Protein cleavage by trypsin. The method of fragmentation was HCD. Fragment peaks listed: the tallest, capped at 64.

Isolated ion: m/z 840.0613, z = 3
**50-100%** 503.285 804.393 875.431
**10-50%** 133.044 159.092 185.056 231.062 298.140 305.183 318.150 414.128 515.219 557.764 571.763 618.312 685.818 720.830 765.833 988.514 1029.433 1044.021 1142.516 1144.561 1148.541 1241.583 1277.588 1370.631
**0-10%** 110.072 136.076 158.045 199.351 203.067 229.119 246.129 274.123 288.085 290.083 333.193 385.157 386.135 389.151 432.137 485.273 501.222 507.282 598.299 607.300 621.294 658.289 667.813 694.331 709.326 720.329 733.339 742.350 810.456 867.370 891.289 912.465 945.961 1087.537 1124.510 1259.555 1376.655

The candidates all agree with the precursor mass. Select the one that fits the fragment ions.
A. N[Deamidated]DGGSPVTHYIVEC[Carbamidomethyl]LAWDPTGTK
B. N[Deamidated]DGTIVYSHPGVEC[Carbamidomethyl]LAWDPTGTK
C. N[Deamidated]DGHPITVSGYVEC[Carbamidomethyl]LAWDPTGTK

Selected: A, N[Deamidated]DGGSPVTHYIVEC[Carbamidomethyl]LAWDPTGTK. b and y ions matched in the spectrum: 25 for A, 19 for B and 19 for C.

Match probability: 99%
Identified fragments: 305.183 (y3), 503.285 (y5), 618.312 (y6), 804.393 (y7), 875.431 (y8), 988.514 (y9), 1148.541 (y10), 1277.588 (y11), 1376.655 (y12), 945.961 (y16^2), 1044.021 (y18^2), 1087.537 (y19^2), 1144.561 (y21^2), 231.062 (b2), 288.085 (b3), 432.137 (b5), 1029.433 (b10), 515.219 (b10^2), 1142.516 (b11), 571.763 (b11^2), 1241.583 (b12), 621.294 (b12^2), 1370.631 (b13), 685.818 (b13^2), 765.833 (b14^2), 485.273 (y5-H2O), 414.128 (b5-H2O), 1124.510 (b11-H2O), 203.067 (a2), 229.119 (internal VE), 246.129 (internal C[Carbamidomethyl]L-CO), 274.123 (internal C[Carbamidomethyl]L), 290.083 (internal EC[Carbamidomethyl]), 389.151 (internal VEC[Carbamidomethyl]), 598.299 (internal PVTHY), 110.072 (imm H), 133.044 (imm C(cam)), 136.076 (imm Y), 159.092 (imm W)